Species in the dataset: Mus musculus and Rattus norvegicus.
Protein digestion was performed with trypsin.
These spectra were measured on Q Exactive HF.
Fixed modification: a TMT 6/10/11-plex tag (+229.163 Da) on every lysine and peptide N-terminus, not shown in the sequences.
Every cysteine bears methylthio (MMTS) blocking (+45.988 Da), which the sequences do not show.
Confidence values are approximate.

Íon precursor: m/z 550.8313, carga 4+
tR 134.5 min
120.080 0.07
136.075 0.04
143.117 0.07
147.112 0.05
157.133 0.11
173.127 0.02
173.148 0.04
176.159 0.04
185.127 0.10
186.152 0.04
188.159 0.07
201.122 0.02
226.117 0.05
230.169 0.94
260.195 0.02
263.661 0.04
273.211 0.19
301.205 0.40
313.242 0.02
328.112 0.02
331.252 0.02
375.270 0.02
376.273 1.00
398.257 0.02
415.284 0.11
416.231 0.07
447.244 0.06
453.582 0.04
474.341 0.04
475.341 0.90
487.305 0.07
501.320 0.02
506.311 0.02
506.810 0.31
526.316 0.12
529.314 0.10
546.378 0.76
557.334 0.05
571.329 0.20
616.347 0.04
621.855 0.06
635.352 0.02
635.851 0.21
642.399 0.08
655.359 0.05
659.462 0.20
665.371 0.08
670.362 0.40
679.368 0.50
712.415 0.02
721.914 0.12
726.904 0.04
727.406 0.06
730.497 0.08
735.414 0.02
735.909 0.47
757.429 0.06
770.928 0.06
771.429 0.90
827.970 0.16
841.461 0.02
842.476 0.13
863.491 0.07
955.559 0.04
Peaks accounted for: 376.273 is y1 +K, 475.341 is y2 +V, 546.378 is y3 +A, 659.462 is y4 +L, 730.497 is y5 +A, 301.205 is b1 +A, 398.257 is b2 +P, 526.316 is b3 +Q, 655.359 is b4 +E, 506.810 is b5^2 +K, 571.329 is b6^2 +E, 635.851 is b7^2 +E, 679.368 is b8^2 +S, 735.909 is b9^2 +L, 771.429 is b10^2 +A, 827.970 is b11^2 +L, 863.491 is b12^2 +A, 670.362 is b8-18^2, 726.904 is b9-18^2, 273.211 is a1, 157.133 is int LA-28, 173.127 is int SL-28, 185.127 is int LA, 201.122 is int SL, 226.117 is int PQ, 487.305 is int EK, 616.347 is int EKE, 712.415 is int PQEK, 841.461 is int PQEKE, 230.169 is whole tag, 727.406 is b9-18^2 13C
Sequence: APQEKEESLALAVK (0.99)
Molecular formula: C90[13C]12H173N20[15N]3O29
Theoretical neutral mass: 2199.3083 Da
Matched intensity: 83%
Backbone bonds with an ion: 13 of 13
Residues whose order the peaks leave open: none